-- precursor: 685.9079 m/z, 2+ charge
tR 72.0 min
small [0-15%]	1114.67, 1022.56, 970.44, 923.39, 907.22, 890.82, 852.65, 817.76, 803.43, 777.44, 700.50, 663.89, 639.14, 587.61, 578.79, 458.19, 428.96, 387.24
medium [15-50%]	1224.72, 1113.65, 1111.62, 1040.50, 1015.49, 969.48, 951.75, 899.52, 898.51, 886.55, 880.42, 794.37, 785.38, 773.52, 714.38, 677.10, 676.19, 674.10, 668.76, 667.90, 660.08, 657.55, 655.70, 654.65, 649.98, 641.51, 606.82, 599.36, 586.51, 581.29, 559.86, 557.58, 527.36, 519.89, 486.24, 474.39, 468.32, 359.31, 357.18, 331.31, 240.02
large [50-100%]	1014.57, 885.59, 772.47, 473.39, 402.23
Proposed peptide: GTVVEIDALAAAIK
Conf.: 0.99
Competing matches: none
Measured neutral mass: 1369.801 Da
Order taken from the database: G1-V3
Fragment annotation:
- 331.31: y3
- 402.23: y4
- 473.39: y5
- 586.51: y6
- 772.47: y8
- 885.59: y9
- 1014.57: y10
- 1113.65: y11
- 557.58: y11^2
- 357.18: b4
- 486.24: b5
- 599.36: b6
- 714.38: b7
- 785.38: b8
- 898.51: b9
- 969.48: b10
- 1040.50: b11
- 1111.62: b12
- 1224.72: b13
- 468.32: b5-H2O
- 581.29: b6-H2O
- 880.42: b9-H2O
- 1022.56: b11-H2O
- 458.19: a5
- 657.55: y13^2 or y7
- 677.10: p-H2O^2
- 474.39: y5+i
- 587.61: y6+i
- 773.52: y8+i
- 886.55: y9+i
- 899.52: b9+i
- 970.44: b10+i
- 1015.49: y10+i
- 1114.67: y11+i

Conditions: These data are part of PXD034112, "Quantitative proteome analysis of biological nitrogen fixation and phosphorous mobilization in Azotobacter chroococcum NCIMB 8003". The protease used was trypsin. Acquisition: CID on Orbitrap Fusion. MS2 resolution: low (0.5 m/z tolerance).